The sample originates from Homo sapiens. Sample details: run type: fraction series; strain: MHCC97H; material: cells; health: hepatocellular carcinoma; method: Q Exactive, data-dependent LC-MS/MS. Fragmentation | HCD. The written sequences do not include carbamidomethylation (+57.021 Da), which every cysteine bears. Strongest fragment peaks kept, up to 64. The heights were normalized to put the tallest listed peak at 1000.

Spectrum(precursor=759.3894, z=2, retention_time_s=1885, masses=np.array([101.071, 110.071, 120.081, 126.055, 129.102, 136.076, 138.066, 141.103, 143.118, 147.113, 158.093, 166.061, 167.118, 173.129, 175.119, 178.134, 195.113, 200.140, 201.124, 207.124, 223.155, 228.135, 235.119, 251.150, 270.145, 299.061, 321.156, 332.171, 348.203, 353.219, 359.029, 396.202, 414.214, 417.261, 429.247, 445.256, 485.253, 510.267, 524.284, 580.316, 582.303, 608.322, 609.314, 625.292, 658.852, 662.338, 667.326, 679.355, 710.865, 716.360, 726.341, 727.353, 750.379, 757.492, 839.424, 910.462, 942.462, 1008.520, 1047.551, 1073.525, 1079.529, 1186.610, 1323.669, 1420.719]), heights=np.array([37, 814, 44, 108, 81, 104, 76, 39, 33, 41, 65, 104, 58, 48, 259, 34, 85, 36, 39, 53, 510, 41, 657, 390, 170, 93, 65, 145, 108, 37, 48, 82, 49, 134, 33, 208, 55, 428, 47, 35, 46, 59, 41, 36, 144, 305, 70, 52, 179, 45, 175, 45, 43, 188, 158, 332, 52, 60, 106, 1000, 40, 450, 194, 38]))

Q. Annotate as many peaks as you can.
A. 1073.53 [y9], 110.07 [imm. H], 235.12 [internal PH], 223.16 [internal HI-CO], 1186.61 [y10], 510.27 [y4], 251.15 [internal HI], 910.46 [y8], 662.34 [y11 2+], 175.12 [y1], 445.26 [b4], 1323.67 [y11], 710.87 [y12 2+], 726.34 [y6], 839.42 [y7], 332.17 [b3], 417.26 [a4], 348.20 [internal PHI], 136.08 [imm. Y], 195.11 [b2], 321.16 [y2-NH3], 158.09 [y1-NH3], 1008.52 [b9], 608.32 [b5], 167.12 [a2], 485.25 [internal HIYA], 207.12 [internal PH-CO], 679.36 [b6], 414.21 [internal HIY], 582.30 [internal PHIYA], 750.38 [prec-H2O 2+], 1420.72 [y12], 625.29 [y5]

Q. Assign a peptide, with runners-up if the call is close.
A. PPHIYAITDTAYR
Match confidence: firm, 99%

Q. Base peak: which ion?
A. The signal at m/z 1073.525 is annotated y9: the last 9 residues (YAITDTAYR), charge 1+.